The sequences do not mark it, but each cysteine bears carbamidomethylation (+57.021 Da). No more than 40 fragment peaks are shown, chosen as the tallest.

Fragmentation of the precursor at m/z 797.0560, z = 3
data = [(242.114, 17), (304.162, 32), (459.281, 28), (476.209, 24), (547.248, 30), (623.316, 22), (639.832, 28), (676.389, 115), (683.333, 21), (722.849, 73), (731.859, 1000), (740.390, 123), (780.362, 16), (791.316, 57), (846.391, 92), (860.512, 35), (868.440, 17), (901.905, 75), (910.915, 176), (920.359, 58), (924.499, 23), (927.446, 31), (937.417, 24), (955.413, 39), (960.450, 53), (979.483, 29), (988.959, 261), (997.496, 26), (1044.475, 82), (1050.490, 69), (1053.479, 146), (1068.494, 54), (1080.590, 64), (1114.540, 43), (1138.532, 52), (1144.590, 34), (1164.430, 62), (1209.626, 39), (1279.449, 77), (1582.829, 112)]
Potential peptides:
1) LGIEGVENDPSFWELEDQRR (fairly confident, 90%)
Modified residues: none | Molecular formula: C104H157N29O36 | Mass error: +4.8 ppm | Backbone bonds with an ion: 9 of 19 | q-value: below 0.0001 | Protein: pyruvate kinase (BN1205_105190, B6KVA2) | Protein positions: 735-754 | Taxon: Toxoplasma gondii | Order taken from the database: G2-I3, N8-D9, S11-D17, Q18-R20
Peak labels: 459.281 [y3]; 683.333 [y10^2]; 722.849 [y11-H2O^2]; 731.859 [y11^2]; 780.362 [y12-H2O^2]; 846.391 [y13^2]; 901.905 [y14-H2O^2]; 910.915 [y14^2]; 927.446 [b9]; 960.450 [y15^2]; 988.959 [y16^2]; 1044.475 [y17-H2O^2]; 1053.479 [y17^2]; 1114.540 [y8-NH3]; 1138.532 [y19^2]

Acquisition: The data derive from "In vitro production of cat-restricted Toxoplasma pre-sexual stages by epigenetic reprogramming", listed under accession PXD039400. Species in the dataset: Homo sapiens and Toxoplasma gondii RH. Sample conditions: strain: RH AP2XII-1 mAID / AP2XI-2 mAID; material: infected human foreskin fibroblast cells; genotype: AP2XII-1 and AP2XI-2 conditional double knockdown (auxin-inducible degron); treatment: indole-3-acetic acid (AP2 depletion); time: 48 h; medium: DMEM with 10% fetal bovine serum. Protein cleavage by trypsin. Instrument used: Q Exactive HF.